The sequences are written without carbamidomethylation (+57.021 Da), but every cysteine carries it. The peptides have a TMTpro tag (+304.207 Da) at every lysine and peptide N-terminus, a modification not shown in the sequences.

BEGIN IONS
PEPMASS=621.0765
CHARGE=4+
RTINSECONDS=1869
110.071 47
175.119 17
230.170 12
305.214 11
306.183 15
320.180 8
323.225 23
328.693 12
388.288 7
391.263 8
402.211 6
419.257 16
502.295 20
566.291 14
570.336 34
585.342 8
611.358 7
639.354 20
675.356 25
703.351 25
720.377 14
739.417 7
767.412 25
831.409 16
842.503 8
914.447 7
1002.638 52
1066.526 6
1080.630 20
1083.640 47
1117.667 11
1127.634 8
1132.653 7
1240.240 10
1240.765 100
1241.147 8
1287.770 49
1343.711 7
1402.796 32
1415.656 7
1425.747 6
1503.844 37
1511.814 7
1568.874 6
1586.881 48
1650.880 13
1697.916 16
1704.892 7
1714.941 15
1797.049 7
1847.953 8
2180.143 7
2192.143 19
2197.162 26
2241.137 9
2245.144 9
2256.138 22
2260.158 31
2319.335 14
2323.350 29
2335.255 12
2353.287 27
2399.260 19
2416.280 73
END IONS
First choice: NM[+15.9949]HQM[+15.9949]TDGLDKPGQIR
Conf.: 99%
PTMs: oxidation on M2 and oxidation on M5; Formula: C91[13C]14H175N27[15N]4O33S2; Share of listed intensity explained: 45%; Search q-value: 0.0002; Species: Rattus norvegicus
Fragment annotation:
y1: 175.119
y5: 570.336
y6: 1002.638
y7: 1117.667
y9: 1287.770
y10: 1402.796
y11: 1503.844
y12: 1650.880
b1: 419.257
b2: 566.291
b3: 703.351
b4: 831.409
y12-CH4SO: 1586.881
y13-CH4SO: 1714.941
b2-CH4SO: 502.295
b3-CH4SO: 639.354
b4-CH4SO: 767.412
b5-CH4SO: 914.447
b10-CH4SO: 1415.656
b11-CH4SO: 1847.953
a1: 391.263
a3: 675.356
precursor(2+): 1241.147
Imm-H: 110.071
whole tag: 305.214

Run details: Sample from Rattus norvegicus. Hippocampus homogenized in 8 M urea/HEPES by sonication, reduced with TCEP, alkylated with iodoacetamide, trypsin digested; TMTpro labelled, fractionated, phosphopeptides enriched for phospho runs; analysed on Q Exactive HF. Proteolytic enzyme: trypsin. Which instrument? Q Exactive HF.